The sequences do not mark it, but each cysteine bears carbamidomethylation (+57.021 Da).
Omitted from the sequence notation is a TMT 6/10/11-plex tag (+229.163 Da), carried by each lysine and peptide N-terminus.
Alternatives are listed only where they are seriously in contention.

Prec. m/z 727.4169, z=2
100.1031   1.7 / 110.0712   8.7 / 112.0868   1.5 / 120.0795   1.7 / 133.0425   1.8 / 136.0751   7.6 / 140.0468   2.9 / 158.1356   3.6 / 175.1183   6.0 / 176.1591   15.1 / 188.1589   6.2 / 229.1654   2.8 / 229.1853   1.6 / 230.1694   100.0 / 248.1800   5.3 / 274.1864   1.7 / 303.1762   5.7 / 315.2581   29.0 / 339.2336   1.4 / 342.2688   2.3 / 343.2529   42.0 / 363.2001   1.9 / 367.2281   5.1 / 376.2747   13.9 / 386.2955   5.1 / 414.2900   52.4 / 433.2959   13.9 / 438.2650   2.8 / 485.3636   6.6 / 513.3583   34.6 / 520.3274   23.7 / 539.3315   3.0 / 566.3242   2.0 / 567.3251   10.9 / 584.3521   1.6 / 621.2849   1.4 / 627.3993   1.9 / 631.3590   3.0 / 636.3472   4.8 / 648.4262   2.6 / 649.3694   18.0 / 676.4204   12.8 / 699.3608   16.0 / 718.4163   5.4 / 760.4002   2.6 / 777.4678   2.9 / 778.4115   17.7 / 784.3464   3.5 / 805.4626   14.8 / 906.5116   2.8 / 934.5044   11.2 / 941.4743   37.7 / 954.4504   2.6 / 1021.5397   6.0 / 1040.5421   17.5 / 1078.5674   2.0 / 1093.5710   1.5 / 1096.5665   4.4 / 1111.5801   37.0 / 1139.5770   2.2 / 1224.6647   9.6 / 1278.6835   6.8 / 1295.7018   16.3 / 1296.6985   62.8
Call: IAVYEESGK [99%]
Modifications: only the fixed ones; Chemical formula: C60[13C]8H110N12[15N]2O20; Intensity explained: 70%; Bond coverage: 8 of 8; Observed mass: 1452.819 Da; Order not shown by the fragments: none
Peak labels:
ion	m/z
y1	376.2747
y2	433.2959
y3	520.3274
y4	649.3694
y5	778.4115
y6	941.4743
y7	1040.5421
y8	1111.5801
b1	343.2529
b2	414.2900
b3	513.3583
b4	676.4204
b5	805.4626
b6	934.5044
b7	1021.5397
b8	1078.5674
y4-H2O	631.3590
y5-H2O	760.4002
y8-H2O	1093.5710
a1	315.2581
a2	386.2955
a3	485.3636
a4	648.4262
a5	777.4678
a6	906.5116
parent-H2O^2	718.4163
imm(Y)	136.0751
cleaved tag	230.1694

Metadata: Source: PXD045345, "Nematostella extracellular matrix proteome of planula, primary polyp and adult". Taxon: Nematostella vectensis. Experimental condition: material: decellularized mesoglea (extracellular matrix). The sample was digested using trypsin. The instrument in this experiment was Q Exactive.